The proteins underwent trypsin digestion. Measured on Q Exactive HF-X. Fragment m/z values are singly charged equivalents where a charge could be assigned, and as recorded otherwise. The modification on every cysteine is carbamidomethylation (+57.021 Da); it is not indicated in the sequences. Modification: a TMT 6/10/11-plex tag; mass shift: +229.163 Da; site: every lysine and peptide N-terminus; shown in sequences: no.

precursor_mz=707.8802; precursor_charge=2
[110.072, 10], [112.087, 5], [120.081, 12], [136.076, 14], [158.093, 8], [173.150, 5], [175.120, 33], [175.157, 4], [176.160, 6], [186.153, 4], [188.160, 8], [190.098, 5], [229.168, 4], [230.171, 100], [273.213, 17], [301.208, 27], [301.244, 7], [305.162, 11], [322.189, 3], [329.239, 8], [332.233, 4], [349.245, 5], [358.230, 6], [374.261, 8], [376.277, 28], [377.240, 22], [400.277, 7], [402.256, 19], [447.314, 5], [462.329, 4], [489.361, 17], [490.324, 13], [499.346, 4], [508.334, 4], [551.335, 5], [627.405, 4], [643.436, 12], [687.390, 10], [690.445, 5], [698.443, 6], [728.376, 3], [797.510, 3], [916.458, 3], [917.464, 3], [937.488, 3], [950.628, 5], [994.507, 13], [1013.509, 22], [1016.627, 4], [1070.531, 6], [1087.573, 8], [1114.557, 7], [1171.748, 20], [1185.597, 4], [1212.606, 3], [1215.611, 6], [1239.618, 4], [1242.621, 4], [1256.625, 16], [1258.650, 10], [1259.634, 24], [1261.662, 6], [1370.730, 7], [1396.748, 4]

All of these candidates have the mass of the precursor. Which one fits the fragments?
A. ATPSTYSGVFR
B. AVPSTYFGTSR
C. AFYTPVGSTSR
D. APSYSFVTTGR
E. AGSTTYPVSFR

ATPSTYSGVFR, choice A. Count the b and y ions that match: 11 for A, 4 for B, 3 for C, 3 for D and 5 for E.

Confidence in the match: 0.99
Assignments:
175.120 y1
322.189 y2
728.376 y6
916.458 y8
1013.509 y9
1114.557 y10
301.208 b1
402.256 b2
687.390 b5
937.488 b7
994.507 b8
158.093 y1-NH3
305.162 y2-NH3
273.213 a1
374.261 a2
112.087 imm. R-NH3
120.081 imm. F
136.076 imm. Y
230.171 cleaved tag